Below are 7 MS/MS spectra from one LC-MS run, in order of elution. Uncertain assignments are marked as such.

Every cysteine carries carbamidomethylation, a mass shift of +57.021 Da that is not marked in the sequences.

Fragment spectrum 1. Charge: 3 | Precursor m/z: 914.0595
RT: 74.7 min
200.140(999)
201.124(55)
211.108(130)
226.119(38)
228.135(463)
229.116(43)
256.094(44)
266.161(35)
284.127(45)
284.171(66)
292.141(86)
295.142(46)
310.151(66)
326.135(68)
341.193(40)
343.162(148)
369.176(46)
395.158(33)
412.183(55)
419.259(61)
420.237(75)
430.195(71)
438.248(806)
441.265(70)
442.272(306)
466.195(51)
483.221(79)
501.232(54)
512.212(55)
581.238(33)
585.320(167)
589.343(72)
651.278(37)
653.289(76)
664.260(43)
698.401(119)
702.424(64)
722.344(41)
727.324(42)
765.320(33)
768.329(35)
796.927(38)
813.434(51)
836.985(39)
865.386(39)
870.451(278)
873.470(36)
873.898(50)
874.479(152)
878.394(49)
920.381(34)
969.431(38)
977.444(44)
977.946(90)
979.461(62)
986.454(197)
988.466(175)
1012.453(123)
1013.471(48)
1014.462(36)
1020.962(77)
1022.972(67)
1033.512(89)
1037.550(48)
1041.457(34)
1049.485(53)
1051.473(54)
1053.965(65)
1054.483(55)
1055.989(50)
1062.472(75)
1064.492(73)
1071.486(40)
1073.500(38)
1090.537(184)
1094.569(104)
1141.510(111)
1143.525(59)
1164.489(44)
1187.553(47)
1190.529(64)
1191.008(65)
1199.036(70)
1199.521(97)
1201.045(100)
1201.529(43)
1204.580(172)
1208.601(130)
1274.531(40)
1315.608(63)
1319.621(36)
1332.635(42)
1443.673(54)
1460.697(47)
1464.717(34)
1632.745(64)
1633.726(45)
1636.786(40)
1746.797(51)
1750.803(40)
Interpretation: NLDSATS[Phospho]PQNGDQQNGYGDLFPGHK (confidence 0.98)
Interpreted peaks: 284.17 [y2], 341.19 [y3], 438.25 [y4], 585.32 [y5], 698.40 [y6], 813.43 [y7], 870.45 [y8], 1033.51 [y9], 1090.54 [y10], 1204.58 [y11], 1332.64 [y12], 1460.70 [y13], 1632.75 [y15], 1746.80 [y16], 873.90 [y16++], 986.45 [y18++], 1199.52 [y22++], 228.14 [b2], 343.16 [b3], 430.20 [b4], 501.23 [b5], 266.16 [y2-H2O], 420.24 [y4-H2O], 1073.50 [y10-NH3], 1187.55 [y11-NH3], 1315.61 [y12-NH3], 1443.67 [y13-NH3], 722.34 [y13-NH3++], 865.39 [y16-NH3++], 977.44 [y18-H2O++], 977.95 [y18-NH3++], 1020.96 [y19-H3PO4++], 1071.49 [y20-H3PO4++], 1191.01 [y22-NH3++], 211.11 [b2-NH3], 326.14 [b3-NH3], 412.18 [b4-H2O], 483.22 [b5-H2O], 200.14 [a2], 226.12 [int. PQ], 292.14 [int. PGH], 512.21 [int. PQNGD]

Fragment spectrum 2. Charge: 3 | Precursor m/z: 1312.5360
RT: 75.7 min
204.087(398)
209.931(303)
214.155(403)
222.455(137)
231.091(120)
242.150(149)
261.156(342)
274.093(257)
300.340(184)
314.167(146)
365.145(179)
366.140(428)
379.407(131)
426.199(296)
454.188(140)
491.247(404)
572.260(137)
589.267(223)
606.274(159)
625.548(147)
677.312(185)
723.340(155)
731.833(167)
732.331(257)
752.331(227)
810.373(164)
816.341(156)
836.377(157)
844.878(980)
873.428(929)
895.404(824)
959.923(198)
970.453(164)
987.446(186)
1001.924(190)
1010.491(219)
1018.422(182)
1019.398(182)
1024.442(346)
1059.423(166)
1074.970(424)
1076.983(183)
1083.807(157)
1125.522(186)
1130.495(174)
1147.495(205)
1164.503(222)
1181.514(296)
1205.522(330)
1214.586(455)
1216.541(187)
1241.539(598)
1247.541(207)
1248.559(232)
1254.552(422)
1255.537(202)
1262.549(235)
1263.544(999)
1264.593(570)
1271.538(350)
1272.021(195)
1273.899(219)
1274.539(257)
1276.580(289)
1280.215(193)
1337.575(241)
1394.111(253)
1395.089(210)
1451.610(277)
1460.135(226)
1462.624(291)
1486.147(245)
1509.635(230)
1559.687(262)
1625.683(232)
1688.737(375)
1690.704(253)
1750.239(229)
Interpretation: QISYNYS[Phospho]DLDQS[Phospho]NVTEETPEGEEHHPVADTENK (confidence 0.65); else QIS[Phospho]YNYSDLDQS[Phospho]NVTEETPEGEEHHPVADTENK (confidence 0.15); else QISYNYS[Phospho]DLDQSNVT[Phospho]EETPEGEEHHPVADTENK (confidence 0.05)
Same sequence; the site is what is uncertain.
Interpreted peaks (first sequence): 261.16 [y2], 491.25 [y4], 606.27 [y5], 677.31 [y6], 873.43 [y8], 1010.49 [y9], 1276.58 [y11], 731.83 [y13++], 1688.74 [y15], 844.88 [y15++], 895.40 [y16++], 959.92 [y17++], 1024.44 [y18++], 1074.97 [y19++], 1181.51 [y21++], 242.15 [b2], 1337.58 [y24-H3PO4++], 1394.11 [y25-H3PO4++], 589.27 [b5-NH3], 752.33 [b6-NH3], 214.16 [a2], 365.15 [int. SYN], 732.33 [y13++ M+1]

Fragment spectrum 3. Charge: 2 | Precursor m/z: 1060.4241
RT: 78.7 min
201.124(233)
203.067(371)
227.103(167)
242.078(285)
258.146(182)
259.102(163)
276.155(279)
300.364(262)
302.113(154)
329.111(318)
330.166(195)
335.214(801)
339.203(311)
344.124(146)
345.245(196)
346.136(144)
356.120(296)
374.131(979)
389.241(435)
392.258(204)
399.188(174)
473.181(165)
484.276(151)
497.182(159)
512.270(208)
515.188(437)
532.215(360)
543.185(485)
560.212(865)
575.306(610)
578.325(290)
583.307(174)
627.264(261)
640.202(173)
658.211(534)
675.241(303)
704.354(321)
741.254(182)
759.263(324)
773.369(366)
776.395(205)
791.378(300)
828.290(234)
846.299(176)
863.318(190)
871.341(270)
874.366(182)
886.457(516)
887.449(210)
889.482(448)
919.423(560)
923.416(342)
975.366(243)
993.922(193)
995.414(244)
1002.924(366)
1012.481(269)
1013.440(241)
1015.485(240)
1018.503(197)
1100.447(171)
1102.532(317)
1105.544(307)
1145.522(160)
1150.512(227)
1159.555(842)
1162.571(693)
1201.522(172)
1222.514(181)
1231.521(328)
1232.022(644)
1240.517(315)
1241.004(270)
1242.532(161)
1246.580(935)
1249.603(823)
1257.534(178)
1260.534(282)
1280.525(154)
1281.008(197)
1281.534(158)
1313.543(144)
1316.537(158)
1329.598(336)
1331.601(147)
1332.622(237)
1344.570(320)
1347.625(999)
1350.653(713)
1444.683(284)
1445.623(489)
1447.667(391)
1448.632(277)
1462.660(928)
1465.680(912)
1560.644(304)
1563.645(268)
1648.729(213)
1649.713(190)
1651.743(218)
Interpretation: DSGNWDTSGSELS[Phospho]EGELEK (confidence 0.99)
Interpreted peaks: 276.16 [y2], 389.24 [y3], 575.31 [y5], 704.35 [y6], 871.34 [y7], 1257.53 [y11], 1344.57 [y12], 1445.62 [y13], 1560.64 [y14], 1002.92 [y18++], 203.07 [b2], 374.13 [b4], 560.21 [b5], 675.24 [b6], 863.32 [b8], 258.15 [y2-H2O], 773.37 [y7-H3PO4], 886.46 [y8-H3PO4], 1015.49 [y9-H3PO4], 1102.53 [y10-H3PO4], 1159.56 [y11-H3PO4], 1240.52 [y11-NH3], 1246.58 [y12-H3PO4], 1347.63 [y13-H3PO4], 1462.66 [y14-H3PO4], 1648.73 [y15-H3PO4], 242.08 [b3-H2O], 356.12 [b4-H2O], 543.19 [b5-NH3], 658.21 [b6-NH3], 759.26 [b7-NH3], 846.30 [b8-NH3], 346.14 [a4], 532.22 [a5], 259.10 [int. SGN], 302.11 [int. WD], 330.17 [int. SEL], 473.18 [int. GNWD]

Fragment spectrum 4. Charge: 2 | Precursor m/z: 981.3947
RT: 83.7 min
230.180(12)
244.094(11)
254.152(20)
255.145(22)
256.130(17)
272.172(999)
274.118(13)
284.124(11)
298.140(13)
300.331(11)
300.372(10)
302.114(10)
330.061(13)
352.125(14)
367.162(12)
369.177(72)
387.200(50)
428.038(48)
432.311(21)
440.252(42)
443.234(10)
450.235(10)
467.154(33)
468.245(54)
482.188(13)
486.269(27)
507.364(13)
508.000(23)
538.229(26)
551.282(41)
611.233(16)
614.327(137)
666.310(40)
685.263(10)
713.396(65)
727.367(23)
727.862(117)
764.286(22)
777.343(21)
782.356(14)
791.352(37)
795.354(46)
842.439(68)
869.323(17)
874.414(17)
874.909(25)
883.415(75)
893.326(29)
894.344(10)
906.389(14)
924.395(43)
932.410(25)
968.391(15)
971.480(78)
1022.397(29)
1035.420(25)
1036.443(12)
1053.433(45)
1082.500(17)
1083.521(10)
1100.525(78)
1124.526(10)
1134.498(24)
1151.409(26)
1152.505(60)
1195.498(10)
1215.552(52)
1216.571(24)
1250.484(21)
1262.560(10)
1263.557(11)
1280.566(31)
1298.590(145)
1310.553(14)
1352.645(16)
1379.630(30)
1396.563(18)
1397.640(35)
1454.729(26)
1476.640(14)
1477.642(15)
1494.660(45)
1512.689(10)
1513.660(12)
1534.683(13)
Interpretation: ALS[Phospho]DVT[Phospho]DEEEVQVDPR (confidence 0.99)
Interpreted peaks: 272.17 [y2], 387.20 [y3], 486.27 [y4], 614.33 [y5], 713.40 [y6], 842.44 [y7], 971.48 [y8], 1100.53 [y9], 1215.55 [y10], 1396.56 [y11], 352.13 [b3], 467.15 [b4], 255.15 [y2-NH3], 1298.59 [y11-H3PO4], 1512.69 [y13-H3PO4], 254.15 [b3-H3PO4], 369.18 [b4-H3PO4], 468.25 [b5-H3PO4], 764.29 [b7-H3PO4], 893.33 [b8-H3PO4], 1151.41 [b10-H3PO4], 1250.48 [b11-H3PO4], 932.41 [p-H3PO4++]

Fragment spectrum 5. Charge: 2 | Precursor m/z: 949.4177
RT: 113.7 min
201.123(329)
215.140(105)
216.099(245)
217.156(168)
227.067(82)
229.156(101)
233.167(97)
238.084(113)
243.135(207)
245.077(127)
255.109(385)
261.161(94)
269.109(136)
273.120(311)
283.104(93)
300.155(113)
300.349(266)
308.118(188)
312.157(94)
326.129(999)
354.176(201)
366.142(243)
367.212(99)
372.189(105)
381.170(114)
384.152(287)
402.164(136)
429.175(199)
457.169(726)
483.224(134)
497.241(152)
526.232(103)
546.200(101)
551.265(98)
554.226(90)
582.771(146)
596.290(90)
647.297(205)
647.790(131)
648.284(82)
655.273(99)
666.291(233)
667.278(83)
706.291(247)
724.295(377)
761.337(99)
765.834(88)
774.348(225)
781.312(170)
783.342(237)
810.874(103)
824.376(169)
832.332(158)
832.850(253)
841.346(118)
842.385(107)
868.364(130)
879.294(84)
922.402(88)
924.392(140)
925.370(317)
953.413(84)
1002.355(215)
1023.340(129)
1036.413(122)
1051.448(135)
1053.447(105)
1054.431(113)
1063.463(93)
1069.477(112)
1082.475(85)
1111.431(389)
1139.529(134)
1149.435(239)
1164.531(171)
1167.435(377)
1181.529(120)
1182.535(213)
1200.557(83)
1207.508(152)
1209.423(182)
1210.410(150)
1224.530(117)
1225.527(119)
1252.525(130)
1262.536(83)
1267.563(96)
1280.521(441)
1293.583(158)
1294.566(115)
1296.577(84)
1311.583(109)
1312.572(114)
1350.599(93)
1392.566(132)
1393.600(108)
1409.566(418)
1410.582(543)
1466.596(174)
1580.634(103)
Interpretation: GMHMPTS[Phospho]PTFLEGNTVV (confidence 0.98)
Interpreted peaks: 217.16 [y2], 326.13 [b3], 457.17 [b4], 554.23 [b5], 655.27 [b6], 1167.44 [b10], 1280.52 [b11], 1409.57 [b12], 1466.60 [b13], 1580.63 [b14], 841.35 [b15++], 308.12 [b3-H2O], 724.30 [b7-H3PO4], 922.40 [b9-H3PO4], 1002.36 [b9-H2O], 1069.48 [b10-H3PO4], 1149.44 [b10-H2O], 1182.54 [b11-H3PO4], 1311.58 [b12-H3PO4], 832.33 [b15-H2O++], 429.18 [a4], 526.23 [a5], 1252.53 [a11], 255.11 [int. GNT-H2O], 273.12 [int. GNT], 300.16 [int. LEG], 372.19 [int. GNTV], 402.16 [int. EGNT], 1410.58 [b12 M+1]

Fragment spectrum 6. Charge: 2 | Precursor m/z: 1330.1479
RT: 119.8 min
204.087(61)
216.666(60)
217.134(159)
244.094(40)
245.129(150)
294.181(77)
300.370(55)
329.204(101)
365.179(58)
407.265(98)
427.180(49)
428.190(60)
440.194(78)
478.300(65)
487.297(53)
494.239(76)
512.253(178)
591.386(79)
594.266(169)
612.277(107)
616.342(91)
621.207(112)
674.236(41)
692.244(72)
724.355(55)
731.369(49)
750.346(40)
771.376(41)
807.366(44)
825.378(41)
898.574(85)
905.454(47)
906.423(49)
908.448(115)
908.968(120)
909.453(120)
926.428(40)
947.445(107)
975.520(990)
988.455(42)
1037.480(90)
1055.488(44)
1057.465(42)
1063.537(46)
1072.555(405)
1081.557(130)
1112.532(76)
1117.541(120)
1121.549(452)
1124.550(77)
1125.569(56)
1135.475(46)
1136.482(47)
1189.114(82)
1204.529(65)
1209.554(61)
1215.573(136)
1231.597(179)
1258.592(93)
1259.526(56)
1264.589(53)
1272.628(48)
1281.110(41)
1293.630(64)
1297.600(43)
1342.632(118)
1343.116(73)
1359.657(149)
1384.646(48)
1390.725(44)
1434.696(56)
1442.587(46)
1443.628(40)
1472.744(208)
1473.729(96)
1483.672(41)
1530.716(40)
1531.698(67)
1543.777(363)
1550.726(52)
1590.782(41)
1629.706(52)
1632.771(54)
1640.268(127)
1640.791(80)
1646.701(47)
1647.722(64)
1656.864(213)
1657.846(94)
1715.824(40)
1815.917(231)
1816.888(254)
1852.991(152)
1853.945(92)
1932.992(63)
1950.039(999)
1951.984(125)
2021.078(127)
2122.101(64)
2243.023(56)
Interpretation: S[Phospho]PSWTAPPVIALQNGLSEDEALQR (confidence 0.75); else SPS[Phospho]WTAPPVIALQNGLSEDEALQR (confidence 0.20)
Same sequence; the site is what is uncertain.
Interpreted peaks (first sequence): 487.30 [y4], 616.34 [y5], 731.37 [y6], 947.45 [y8], 1117.54 [y10], 1231.60 [y11], 1359.66 [y12], 1472.74 [y13], 1543.78 [y14], 1656.86 [y15], 1852.99 [y17], 1950.04 [y18], 975.52 [y18++], 2021.08 [y19], 2122.10 [y20], 1342.63 [y12-NH3], 1932.99 [y18-NH3], 1189.11 [y22-H2O++], 440.19 [b4-H3PO4], 621.21 [b5-H2O], 612.28 [b6-H3PO4], 692.24 [b6-H2O], 905.45 [b9-H3PO4], 294.18 [int. PPV], 407.27 [int. PPVI], 591.39 [int. PPVIAL]

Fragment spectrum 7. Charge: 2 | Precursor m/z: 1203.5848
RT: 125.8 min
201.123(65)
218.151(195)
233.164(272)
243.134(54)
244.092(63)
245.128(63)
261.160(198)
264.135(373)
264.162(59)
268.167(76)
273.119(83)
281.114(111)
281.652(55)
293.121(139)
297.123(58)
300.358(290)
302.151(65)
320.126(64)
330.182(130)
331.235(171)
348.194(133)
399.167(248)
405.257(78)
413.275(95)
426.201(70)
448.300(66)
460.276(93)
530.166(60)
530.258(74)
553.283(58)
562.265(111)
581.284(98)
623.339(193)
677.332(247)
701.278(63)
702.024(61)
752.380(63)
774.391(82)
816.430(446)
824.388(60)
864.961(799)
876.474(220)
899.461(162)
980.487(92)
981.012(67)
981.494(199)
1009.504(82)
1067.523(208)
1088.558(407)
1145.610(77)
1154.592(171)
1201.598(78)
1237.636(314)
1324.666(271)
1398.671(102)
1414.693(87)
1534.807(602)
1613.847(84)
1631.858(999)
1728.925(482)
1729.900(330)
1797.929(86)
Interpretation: FLSYS[Phospho]PPPLSGLSDLEYEIAK (confidence 0.98)
Interpreted peaks: 218.15 [y2], 331.24 [y3], 460.28 [y4], 623.34 [y5], 752.38 [y6], 980.49 [y8], 1067.52 [y9], 1237.64 [y11], 1324.67 [y12], 1534.81 [y14], 1631.86 [y15], 816.43 [y15++], 1728.93 [y16], 864.96 [y16++], 261.16 [b2], 348.19 [b3], 201.12 [y2-NH3], 1613.85 [y15-H2O], 1797.93 [y17-H3PO4], 899.46 [y17-H3PO4++], 981.01 [y18-H3PO4++], 330.18 [b3-H2O], 677.33 [b6-H3PO4], 774.39 [b7-H3PO4], 233.16 [a2], 1154.59 [p-H3PO4++], 243.13 [int. LE]

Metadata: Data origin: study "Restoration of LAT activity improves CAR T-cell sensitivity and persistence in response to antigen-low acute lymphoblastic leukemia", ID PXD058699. The specimen is from Homo sapiens. SDS/TCEP lysis, SP3 digestion with Lys-C/trypsin, TiO2 then Fe-NTA phosphopeptide enrichment, high-pH C18 fractionation into 12 concatenated fractions; SILAC (light/medium/heavy) analysed on Q Exactive HF-X. enzyme=trypsin. Acquired on Q Exactive HF-X with HCD.